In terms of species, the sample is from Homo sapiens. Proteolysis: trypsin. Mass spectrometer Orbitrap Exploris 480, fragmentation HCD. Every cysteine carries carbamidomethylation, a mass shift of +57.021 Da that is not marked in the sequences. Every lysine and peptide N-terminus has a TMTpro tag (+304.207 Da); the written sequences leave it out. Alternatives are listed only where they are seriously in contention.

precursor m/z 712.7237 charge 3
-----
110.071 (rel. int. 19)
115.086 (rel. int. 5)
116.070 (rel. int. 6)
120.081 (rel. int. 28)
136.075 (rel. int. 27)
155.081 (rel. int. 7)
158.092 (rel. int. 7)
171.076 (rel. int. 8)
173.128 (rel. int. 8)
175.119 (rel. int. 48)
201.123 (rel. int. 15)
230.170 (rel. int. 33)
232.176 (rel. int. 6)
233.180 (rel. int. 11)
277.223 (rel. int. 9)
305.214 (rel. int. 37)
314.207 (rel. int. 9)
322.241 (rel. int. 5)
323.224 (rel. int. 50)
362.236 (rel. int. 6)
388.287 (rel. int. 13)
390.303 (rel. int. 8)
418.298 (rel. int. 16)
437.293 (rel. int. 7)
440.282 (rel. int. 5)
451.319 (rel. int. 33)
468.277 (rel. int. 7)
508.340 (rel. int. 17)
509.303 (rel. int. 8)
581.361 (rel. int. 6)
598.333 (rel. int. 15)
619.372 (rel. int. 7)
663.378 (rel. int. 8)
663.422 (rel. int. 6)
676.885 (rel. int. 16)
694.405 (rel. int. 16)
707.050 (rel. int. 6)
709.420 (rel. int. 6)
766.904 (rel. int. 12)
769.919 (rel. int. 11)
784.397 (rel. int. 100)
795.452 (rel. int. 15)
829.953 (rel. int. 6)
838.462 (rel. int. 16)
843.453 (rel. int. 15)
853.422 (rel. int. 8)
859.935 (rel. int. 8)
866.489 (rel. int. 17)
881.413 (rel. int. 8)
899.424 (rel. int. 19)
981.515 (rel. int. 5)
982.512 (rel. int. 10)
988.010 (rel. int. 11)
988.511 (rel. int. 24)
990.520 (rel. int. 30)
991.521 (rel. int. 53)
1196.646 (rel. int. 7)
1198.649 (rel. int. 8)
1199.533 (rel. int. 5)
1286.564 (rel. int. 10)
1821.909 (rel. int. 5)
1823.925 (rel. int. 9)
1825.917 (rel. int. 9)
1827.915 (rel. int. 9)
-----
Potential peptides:
* IKSGNEN(+0.98)GEFYLR (very strong, 99%)
Modified residues: deamidation on N7; Calculated mass: 2135.1508 Da; Mass error: -0.7 ppm; Share of listed intensity explained: 41%; Backbone bonds with an ion: 8 of 12; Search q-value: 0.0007; Protein: EGF-containing fibulin-like extracellular matrix protein 1 (EFEMP1, Q12805); Residues: 428-440; Organism: Homo sapiens; Neutral mass: 2135.149 Da
Annotated peaks:
y6: 784.397
y1: 175.119
whole tag: 305.214
immonium F: 120.081
immonium Y: 136.075
y7: 899.424
b1: 418.298
b7++: 676.885
b10++: 843.453
y4: 598.333
b9++: 769.919
y11: 1286.564
a1: 390.303
y7-H2O: 881.413
y12++: 859.935
y1-NH3: 158.092
b6++: 619.372
precursor-NH3+++: 707.050
b12++: 981.515
y10: 1199.533